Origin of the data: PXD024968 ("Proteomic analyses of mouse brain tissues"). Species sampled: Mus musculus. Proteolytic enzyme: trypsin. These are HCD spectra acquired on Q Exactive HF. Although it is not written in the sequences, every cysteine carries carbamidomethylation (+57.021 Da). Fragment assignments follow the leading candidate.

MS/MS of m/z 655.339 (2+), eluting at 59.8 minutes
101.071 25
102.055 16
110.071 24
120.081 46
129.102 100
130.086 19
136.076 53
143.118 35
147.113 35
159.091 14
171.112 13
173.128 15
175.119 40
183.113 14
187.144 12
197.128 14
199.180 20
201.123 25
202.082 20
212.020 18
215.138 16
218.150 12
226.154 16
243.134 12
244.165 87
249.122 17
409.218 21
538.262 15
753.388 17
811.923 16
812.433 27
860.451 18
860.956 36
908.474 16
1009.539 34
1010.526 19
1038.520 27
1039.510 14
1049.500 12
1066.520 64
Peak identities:
- y1-H2O, 129.102
- y1-NH3, 130.086
- y1, 147.113
- imm(W), 159.091
- b2, 202.082
- y2-H2O, 226.154
- y2, 244.165
- y7, 908.474
- y8, 1009.539
- a9, 1038.520
- b9-NH3, 1049.500
- b9, 1066.520
Putative peptide: NSVTLIWTEPK with a sodium ion in place of a proton (+21.982 Da); the site is not settled
ID confidence: 0.90
Protein: Titin (Ttn, A2ASS6); Measured neutral mass: 1308.663 Da